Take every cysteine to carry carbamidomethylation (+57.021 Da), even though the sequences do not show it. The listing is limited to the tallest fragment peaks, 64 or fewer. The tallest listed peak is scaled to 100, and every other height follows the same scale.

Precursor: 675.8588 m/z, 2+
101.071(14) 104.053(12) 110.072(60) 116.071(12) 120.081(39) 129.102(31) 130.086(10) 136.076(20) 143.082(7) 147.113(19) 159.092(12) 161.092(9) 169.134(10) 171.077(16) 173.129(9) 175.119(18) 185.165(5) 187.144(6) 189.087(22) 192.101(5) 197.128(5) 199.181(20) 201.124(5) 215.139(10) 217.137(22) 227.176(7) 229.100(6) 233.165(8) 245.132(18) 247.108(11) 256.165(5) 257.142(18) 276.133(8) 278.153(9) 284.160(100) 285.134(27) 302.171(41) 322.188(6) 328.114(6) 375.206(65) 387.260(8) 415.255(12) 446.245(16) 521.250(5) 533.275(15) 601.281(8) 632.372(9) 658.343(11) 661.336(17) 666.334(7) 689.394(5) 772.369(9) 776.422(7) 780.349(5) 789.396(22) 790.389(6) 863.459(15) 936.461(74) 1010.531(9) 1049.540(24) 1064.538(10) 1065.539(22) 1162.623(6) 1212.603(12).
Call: STLIFQQSAPMK
Match probability: 99%
Chemical formula: C60H99N15O18S
Calculated monoisotopic mass: 1349.7013 Da
Mass error: +1.3 ppm
Matched intensity: 61%
Cleavages seen: 10 of 11
Source protein: Uncharacterized protein (NEMVEDRAFT_v1g162633, A7RTU8)
Labelled peaks: immonium Q at 101.071; immonium M at 104.053; immonium F at 120.081; y1-18 at 129.102; y1-17 at 130.086; y1 at 147.113; a2 at 161.092; b2-18 at 171.077; int. TL-28 at 187.144; b2 at 189.087; int. TL-18 at 197.128; int. LI-28 at 199.181; int. TL at 215.139; int. LI at 227.176; int. PM at 229.100; int. FQ at 276.133; y2 at 278.153; b3-18 at 284.160; b3 at 302.171; y3 at 375.206; a4 at 387.260; b4 at 415.255; y4 at 446.245; y5 at 533.275; y6 at 661.336; y7-17 at 772.369; y7 at 789.396; y8 at 936.461; y9 at 1049.540; y10 at 1162.623

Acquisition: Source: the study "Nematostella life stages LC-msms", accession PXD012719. Sampled organism(s): Nematostella vectensis. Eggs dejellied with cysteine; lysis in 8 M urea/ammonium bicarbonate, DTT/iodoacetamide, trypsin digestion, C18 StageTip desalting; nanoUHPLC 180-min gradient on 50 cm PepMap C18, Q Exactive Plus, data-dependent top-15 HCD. enzyme=trypsin. Fragmentation used: HCD.